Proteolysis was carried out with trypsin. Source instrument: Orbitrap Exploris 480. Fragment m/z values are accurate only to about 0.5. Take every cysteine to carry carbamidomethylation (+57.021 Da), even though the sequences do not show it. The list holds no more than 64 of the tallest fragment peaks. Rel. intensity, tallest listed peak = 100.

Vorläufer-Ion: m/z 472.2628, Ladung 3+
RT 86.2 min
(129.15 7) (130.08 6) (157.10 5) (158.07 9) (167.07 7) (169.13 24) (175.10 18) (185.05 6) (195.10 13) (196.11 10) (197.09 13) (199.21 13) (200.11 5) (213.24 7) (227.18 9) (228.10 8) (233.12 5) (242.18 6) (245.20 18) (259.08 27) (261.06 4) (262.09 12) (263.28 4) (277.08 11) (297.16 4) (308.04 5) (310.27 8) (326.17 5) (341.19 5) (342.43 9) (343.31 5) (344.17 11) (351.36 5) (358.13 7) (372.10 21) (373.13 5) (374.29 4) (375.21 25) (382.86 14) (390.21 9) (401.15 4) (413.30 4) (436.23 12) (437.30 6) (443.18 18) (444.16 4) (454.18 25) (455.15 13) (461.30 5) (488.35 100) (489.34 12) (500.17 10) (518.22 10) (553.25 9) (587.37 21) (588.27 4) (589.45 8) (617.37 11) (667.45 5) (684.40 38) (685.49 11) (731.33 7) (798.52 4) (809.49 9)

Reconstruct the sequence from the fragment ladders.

At charge 3+, a precursor m/z of 472.2628 gives a neutral mass of 1413.767 Da.

The y ions, taken from the C-terminus, build up from water plus a proton (19.018):
y1 175.10: +156.08 = R
y2 262.09: +86.99 = S
y3 375.21: +113.12 = L/I
y4 488.35: +113.14 = L/I
y5 587.37: +99.02 = V
y6 684.40: +97.03 = P
y7 798.52: +114.12 = N
End of the y ladder to MH+: 616.25 = a gap of unknown composition

b series, read from the N-terminus, starting from a proton (1.007):
b2 277.08: +276.07 = tentatively E + F, or E + M(+15.99), or L/I + Y, order unknown
b3 390.21: +113.13 = L/I
b4 461.30: +71.09 = A
b5 518.22: +56.92 = G
b6 617.37: +99.15 = V
b7 731.33: +113.96 = N

These steps get as far as {276.07}LAGVNPVLLSR, leaving the gaps open. Any L could be I.

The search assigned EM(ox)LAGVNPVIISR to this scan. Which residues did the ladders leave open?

Gap 276.07 -> EM(ox) (276.078)
Calculated mass 1413.765 Da; observed 1413.767 Da.

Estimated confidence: firm
Fragment matches:
- y1, 175.10
- y2, 262.09
- y3, 375.21
- y4, 488.35
- y5, 587.37
- y6, 684.40
- y7, 798.52
- b2, 277.08
- b3, 390.21
- b4, 461.30
- b5, 518.22
- b6, 617.37
- b7, 731.33
- y1-H2O, 157.10
- y1-NH3, 158.07
- b2-H2O, 259.08
- b3-H2O, 372.10
- b4-H2O, 443.18
- b5-H2O, 500.17
- b3-H2O isotope, 373.13
- b4-H2O isotope, 444.16
- y4 isotope, 489.34
- y5 isotope, 588.27
- y6 isotope, 685.49